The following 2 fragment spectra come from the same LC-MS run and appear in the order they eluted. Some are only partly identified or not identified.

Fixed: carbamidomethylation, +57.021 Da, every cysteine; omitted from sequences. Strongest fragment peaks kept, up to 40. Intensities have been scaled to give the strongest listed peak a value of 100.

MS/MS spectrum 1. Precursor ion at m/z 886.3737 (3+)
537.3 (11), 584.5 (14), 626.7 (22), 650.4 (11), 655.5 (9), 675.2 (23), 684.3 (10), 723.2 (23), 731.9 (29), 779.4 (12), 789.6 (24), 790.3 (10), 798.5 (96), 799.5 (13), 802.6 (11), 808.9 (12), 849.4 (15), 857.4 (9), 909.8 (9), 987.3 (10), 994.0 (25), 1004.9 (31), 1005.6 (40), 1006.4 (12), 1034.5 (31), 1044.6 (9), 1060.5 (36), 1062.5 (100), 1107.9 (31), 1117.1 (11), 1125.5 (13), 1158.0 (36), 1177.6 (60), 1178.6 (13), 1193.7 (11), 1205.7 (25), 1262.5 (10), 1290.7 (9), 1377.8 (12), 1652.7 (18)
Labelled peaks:
537.3	y4
650.4	y5
779.4	y6
1062.5	y9
1177.6	y10
1290.7	y11
1377.8	y12
1107.9	y19++
1158.0	y20++
1193.7	y21++
1060.5	b9
684.3	b12++
798.5	b14++
1652.7	b15
1004.9	b18++
1125.5	b20++
1205.7	b21++
1044.6	y9-H2O
731.9	b13-H2O++
789.6	b14-H2O++
1005.6	y8 or y17++
1178.6	y10 isotope
Best candidate: [Formyl]-DKATFGCHDGYSLDGPEEIECTK (confidence 80%) or DK[Formyl]ATFGCHDGYSLDGPEEIECTK (confidence 10%)

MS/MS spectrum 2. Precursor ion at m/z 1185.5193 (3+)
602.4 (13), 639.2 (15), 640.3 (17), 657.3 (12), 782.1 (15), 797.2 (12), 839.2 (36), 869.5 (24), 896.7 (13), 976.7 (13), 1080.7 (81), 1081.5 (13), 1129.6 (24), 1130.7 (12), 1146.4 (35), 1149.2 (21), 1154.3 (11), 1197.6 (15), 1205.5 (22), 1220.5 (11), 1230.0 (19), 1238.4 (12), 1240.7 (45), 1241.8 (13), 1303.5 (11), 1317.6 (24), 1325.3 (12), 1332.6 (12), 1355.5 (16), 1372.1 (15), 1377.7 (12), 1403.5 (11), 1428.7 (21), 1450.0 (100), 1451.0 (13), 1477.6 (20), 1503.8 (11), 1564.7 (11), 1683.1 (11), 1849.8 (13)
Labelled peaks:
602.4	y6
869.5	y9
1080.7	y11
1240.7	y12
1377.7	y13
782.1	y16++
839.2	y17++
896.7	y18++
976.7	y19++
1205.5	y24++
1355.5	y26++
1450.0	y28++
657.3	b5
1146.4	b9
1332.6	b11
1238.4	b22++
1477.6	b27++
639.2	b5-H2O
640.3	b5-NH3
1149.2	b21-H2O++
1081.5	y11 isotope
1241.8	y12 isotope
Best candidate: QCRPN[Deamidated]GMWDGETAVCDNGAGHCPNPGISLGAVR (confidence 65%) or QCRPNGMWDGETAVCDN[Deamidated]GAGHCPNPGISLGAVR (confidence 15%)

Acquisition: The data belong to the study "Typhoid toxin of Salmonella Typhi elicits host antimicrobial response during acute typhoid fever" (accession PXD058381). The sample analysed here came from Homo sapiens. Plasma immunodepleted of 14 abundant proteins (MARS-14), acetone precipitated, S-Trap trypsin digestion; nanoLC (125 min gradient, C18) on Orbitrap Elite, label-free quantification with MaxQuant. Recorded for this sample: material: blood plasma, immunodepleted of 14 abundant proteins. Proteins were digested with trypsin. Instrument: LTQ Orbitrap Elite; fragmentation: CID. Fragment masses are of low resolution, good to about 0.5 m/z.